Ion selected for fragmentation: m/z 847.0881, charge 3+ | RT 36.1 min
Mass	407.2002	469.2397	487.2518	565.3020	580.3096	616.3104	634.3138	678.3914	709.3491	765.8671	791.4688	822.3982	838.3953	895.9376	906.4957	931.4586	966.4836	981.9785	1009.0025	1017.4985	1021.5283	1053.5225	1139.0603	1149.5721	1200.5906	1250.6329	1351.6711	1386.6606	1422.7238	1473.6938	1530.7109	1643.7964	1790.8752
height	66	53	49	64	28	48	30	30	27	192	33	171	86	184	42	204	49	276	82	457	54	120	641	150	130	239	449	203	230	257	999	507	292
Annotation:
  407.2002 b4
  580.3096 y5
  709.3491 y6
  765.8671 y14++
  822.3982 y15++
  838.3953 y7
  895.9376 y16++
  931.4586 y17++
  966.4836 y8
  981.9785 y18++
  1017.4985 y19++
  1053.5225 y9
  1139.0603 y22++
  1200.5906 y10
  1386.6606 y12
  1473.6938 y13
  1530.7109 y14
  1643.7964 y15
  1790.8752 y16
Top hit: YVSGVATAFLGSGEFSKEEYQAAK - 99%
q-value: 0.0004

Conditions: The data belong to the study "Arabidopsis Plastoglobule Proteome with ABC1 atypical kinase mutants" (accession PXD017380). The biological source of the sample is Arabidopsis thaliana. The proteins underwent trypsin digestion. Acquisition instrument: Q Exactive.